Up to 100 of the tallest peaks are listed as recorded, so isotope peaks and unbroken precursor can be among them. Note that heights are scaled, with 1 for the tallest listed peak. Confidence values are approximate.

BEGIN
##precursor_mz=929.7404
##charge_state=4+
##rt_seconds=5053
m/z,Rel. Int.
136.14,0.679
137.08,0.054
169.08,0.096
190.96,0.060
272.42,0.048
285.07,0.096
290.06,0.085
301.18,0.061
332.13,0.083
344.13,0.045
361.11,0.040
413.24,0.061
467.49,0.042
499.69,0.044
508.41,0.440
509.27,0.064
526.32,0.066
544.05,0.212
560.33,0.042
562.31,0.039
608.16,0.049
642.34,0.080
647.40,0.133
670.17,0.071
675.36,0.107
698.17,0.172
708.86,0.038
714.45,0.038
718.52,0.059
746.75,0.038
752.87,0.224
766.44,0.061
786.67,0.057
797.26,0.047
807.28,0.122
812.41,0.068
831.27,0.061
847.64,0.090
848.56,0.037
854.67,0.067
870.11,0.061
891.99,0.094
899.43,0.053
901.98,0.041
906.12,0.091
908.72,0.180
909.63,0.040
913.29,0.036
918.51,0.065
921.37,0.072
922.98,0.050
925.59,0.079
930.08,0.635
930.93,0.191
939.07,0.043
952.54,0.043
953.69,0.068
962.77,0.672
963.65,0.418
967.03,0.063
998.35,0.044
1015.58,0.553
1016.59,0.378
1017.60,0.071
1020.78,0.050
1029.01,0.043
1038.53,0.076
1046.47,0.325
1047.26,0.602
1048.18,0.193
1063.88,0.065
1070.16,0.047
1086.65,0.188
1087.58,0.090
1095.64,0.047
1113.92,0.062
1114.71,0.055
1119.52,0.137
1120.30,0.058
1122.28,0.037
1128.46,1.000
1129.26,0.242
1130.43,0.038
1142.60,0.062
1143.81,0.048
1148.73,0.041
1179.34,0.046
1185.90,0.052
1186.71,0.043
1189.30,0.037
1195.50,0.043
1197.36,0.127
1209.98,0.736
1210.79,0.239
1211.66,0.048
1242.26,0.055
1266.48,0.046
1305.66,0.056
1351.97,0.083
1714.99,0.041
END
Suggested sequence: EAGATIKEISLPHTQYALPAYYIVAPAEASSNLAR
ID confidence: 98%
Elemental formula: C168H263N43O52
Precursor mass error: +1.8 ppm
Cleavages seen: 13 of 34
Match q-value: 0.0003
Source protein: Glutamyl-tRNA(Gln) amidotransferase subunit A (gatA, A9W748)
Residues: 293-327
Order not shown by the fragments: E1-A17, P19-A20, S31-R35
Fragment matches: 560.33 [y5] | 647.40 [y6] | 718.52 [y7] | 847.64 [y8] | 918.51 [y9] | 1015.58 [y10] | 508.41 [y10++] | 1086.65 [y11] | 544.05 [y11++] | 906.12 [b17++] | 962.77 [b18++] | 1046.47 [b20++] | 698.17 [b20+++] | 1128.46 [b21++] | 752.87 [b21+++] | 1209.98 [b22++] | 1266.48 [b23++] | 1095.64 [b11-H2O] | 1119.52 [b21-H2O++ or b21-NH3++] | 136.14 [imm Y] | 1016.59 [y10 iso1] | 1087.58 [y11 iso1]

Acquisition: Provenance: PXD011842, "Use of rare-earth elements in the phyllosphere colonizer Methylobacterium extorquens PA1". The sample was prepared from Methylorubrum extorquens PA1. Peptides were produced with trypsin as the protease. The measurements used Orbitrap Fusion as the mass spectrometer and HCD for fragmentation. Expect fragment mass errors of up to 0.5 m/z.